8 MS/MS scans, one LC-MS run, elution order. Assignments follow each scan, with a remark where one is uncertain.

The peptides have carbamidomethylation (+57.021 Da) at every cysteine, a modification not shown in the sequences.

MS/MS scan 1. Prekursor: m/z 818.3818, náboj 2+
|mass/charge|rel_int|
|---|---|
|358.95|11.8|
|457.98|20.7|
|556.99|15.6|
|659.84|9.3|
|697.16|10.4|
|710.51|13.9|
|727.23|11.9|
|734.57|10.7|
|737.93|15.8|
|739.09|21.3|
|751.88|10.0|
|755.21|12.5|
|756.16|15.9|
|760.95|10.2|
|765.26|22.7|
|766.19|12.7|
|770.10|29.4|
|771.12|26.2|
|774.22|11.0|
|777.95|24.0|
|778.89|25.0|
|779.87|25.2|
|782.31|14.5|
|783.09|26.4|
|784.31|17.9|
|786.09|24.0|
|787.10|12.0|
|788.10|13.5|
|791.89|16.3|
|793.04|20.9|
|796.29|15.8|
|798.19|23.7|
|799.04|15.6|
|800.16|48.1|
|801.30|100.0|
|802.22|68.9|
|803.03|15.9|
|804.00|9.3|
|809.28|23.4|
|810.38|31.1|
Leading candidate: not identified

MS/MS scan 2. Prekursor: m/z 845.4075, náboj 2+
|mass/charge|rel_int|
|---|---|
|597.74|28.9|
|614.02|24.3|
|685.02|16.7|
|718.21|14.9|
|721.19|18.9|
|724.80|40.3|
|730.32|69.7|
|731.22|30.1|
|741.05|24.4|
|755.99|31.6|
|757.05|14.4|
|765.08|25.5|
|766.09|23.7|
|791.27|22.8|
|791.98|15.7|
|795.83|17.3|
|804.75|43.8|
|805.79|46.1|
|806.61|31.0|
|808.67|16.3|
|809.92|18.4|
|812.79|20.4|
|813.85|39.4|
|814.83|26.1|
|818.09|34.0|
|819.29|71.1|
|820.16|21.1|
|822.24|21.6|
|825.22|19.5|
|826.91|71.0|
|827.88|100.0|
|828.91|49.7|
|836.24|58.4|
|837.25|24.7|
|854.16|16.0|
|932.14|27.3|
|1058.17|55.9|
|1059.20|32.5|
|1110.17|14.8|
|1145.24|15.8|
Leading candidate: TETGSGVGM[Oxidation]LSSSGLYK
Certainty: high, 90%
Labelled peaks: {"614.02": "b(7)-H2O", "730.32": "y(15)²⁺", "741.05": "y(7)", "818.09": "b(9)-H2O", "836.24": "precursor-H2O²⁺", "854.16": "y(8)", "1058.17": "y(10)", "1059.20": "y(10) 13C"}

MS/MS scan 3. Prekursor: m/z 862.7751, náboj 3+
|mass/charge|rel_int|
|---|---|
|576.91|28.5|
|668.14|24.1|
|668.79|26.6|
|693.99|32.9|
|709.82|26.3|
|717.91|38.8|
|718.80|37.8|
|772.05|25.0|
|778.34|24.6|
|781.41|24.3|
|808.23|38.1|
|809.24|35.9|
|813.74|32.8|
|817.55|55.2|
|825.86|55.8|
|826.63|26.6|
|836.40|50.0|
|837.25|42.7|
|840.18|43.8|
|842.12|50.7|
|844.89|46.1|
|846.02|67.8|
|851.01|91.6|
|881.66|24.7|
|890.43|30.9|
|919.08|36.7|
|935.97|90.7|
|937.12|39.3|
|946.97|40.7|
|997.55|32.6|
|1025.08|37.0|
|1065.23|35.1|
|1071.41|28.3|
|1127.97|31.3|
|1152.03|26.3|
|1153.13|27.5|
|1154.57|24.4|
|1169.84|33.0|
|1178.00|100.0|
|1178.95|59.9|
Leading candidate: DKITELGTPAPVLVSEGANTM[Oxidation]DVGR
Certainty: high, 90%
Labelled peaks: {"668.79": "b(13)²⁺", "693.99": "y(6)", "717.91": "b(14)²⁺", "772.05": "y(15)-H2O²⁺ or y(15)-NH3²⁺", "808.23": "y(7)", "825.86": "b(16)²⁺", "935.97": "y(9)", "937.12": "y(9) 13C", "946.97": "b(19)²⁺", "997.55": "b(20)²⁺", "1065.23": "y(10)", "1071.41": "b(21)²⁺", "1152.03": "y(11)", "1178.00": "b(23)²⁺"}

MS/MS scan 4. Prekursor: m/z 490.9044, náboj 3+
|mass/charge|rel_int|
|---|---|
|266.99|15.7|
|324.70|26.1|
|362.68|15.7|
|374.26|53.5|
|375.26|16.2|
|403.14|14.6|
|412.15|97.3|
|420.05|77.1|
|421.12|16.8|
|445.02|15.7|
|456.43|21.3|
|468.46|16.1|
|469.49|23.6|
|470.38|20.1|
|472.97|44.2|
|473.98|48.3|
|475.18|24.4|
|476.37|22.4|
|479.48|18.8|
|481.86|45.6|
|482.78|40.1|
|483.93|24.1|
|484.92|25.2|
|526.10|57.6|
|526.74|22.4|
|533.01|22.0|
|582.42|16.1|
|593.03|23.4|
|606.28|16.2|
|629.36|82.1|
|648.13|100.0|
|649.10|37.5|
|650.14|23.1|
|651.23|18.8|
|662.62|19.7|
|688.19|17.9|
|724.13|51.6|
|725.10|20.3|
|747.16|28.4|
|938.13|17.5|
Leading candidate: NVTDYMVDIICK
Certainty: very high, 99%
Labelled peaks: {"266.99": "y(4)²⁺", "324.70": "y(5)²⁺", "362.68": "b(6)²⁺", "374.26": "y(6)²⁺", "412.15": "b(7)²⁺", "420.05": "y(3)", "421.12": "y(3) 13C", "469.49": "b(8)²⁺", "484.92": "precursor-H2O³⁺", "526.10": "b(9)²⁺", "533.01": "y(4)", "593.03": "b(5)", "629.36": "y(10)²⁺", "648.13": "y(5)", "649.10": "y(5) 13C", "662.62": "b(11)²⁺", "724.13": "b(6)", "725.10": "b(6) 13C", "747.16": "y(6)", "938.13": "b(8)"}

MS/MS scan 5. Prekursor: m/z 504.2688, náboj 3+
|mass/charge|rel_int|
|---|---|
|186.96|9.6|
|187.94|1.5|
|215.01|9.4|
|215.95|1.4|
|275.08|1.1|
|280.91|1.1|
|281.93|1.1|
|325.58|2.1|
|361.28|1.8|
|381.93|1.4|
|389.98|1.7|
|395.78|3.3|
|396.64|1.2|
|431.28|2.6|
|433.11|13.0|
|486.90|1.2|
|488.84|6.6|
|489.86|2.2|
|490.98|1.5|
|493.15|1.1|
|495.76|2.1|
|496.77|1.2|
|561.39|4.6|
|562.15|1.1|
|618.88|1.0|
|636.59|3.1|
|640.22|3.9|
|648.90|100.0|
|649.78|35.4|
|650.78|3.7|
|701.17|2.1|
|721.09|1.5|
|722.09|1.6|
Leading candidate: DVPDHLLAFLDQK
Certainty: high, 90%
Labelled peaks: {"186.96": "a(2)", "215.01": "b(2)", "325.58": "y(5)²⁺", "395.78": "b(7)²⁺", "431.28": "b(8)²⁺", "433.11": "y(11)³⁺", "495.76": "b(9)-H2O²⁺", "561.39": "b(10)²⁺", "648.90": "y(11)²⁺"}

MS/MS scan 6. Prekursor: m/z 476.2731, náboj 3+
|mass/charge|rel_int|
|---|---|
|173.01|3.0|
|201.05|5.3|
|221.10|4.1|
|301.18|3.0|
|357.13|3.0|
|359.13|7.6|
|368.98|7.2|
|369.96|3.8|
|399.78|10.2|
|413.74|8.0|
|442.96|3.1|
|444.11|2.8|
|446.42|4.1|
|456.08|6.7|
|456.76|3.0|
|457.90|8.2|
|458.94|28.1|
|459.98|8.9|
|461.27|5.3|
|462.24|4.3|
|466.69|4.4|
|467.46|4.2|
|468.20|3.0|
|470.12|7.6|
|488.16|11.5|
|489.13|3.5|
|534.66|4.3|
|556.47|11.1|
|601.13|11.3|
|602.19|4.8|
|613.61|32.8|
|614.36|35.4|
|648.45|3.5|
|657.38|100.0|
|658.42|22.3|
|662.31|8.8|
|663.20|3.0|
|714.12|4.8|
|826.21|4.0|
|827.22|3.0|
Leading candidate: ISDFHLLLELAR
Certainty: very high, 99%
Labelled peaks: {"173.01": "a(2)", "201.05": "b(2)", "357.13": "b(6)²⁺", "359.13": "y(3)", "413.74": "b(7)²⁺", "488.16": "y(4)", "489.13": "y(4) 13C", "534.66": "b(9)²⁺", "556.47": "y(9)²⁺", "601.13": "y(5)", "602.19": "y(5) 13C", "613.61": "y(10)²⁺", "657.38": "y(11)²⁺", "826.21": "b(7)"}

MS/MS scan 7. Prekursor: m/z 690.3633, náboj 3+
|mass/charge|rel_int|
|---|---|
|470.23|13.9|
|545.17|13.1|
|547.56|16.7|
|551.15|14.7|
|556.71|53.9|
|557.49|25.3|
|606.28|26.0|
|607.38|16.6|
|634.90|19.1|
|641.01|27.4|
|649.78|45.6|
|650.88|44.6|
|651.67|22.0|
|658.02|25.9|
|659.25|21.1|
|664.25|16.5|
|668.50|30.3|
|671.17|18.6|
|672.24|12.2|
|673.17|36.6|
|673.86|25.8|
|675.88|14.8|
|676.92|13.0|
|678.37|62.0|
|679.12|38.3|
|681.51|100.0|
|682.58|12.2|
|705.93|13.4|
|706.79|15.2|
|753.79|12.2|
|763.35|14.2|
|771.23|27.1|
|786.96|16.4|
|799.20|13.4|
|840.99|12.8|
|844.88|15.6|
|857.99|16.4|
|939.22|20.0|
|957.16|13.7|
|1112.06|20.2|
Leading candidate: IGQFVILSVPSEFTTM[Oxidation]AGR
Certainty: high, 90%
Labelled peaks: {"470.23": "b(9)-H2O²⁺", "545.17": "b(5)", "551.15": "y(5)", "556.71": "y(10)²⁺", "606.28": "y(11)²⁺", "649.78": "y(12)²⁺", "658.02": "b(6)", "705.93": "y(13)²⁺", "771.23": "b(7)", "799.20": "y(7)", "957.16": "b(9)", "1112.06": "y(10)"}

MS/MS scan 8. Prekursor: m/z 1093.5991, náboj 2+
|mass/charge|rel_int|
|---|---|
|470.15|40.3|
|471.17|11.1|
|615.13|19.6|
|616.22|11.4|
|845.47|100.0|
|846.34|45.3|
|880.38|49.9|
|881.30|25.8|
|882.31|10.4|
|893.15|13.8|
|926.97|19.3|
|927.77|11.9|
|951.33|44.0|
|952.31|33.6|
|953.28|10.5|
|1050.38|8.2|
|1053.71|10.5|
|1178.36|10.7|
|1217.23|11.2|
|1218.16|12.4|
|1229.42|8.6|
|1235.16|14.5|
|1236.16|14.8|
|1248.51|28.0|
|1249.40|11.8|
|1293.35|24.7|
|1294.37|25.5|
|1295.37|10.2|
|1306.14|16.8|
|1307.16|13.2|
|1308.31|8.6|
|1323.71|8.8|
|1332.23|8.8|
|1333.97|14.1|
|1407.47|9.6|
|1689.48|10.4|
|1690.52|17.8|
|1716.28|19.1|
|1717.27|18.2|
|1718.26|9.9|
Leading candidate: EGFYPWIDQVAPTLVPLLK
Certainty: high, 90%
Labelled peaks: {"470.15": "y(4)", "471.17": "y(4) 13C", "845.47": "y(15)²⁺", "880.38": "y(8)", "881.30": "y(8) 13C", "893.15": "b(7)", "926.97": "y(16)²⁺", "951.33": "y(9)", "952.31": "y(9) 13C", "1050.38": "y(10)", "1178.36": "y(11)", "1217.23": "b(10)-H2O", "1218.16": "b(10)-NH3", "1235.16": "b(10)", "1293.35": "y(12)", "1306.14": "b(11)", "1307.16": "b(11) 13C"}

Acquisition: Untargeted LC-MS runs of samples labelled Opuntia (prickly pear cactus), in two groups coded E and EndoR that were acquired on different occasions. The digestion used trypsin. Fragmentation by CID. Fragment m/z values are accurate only to about 0.5.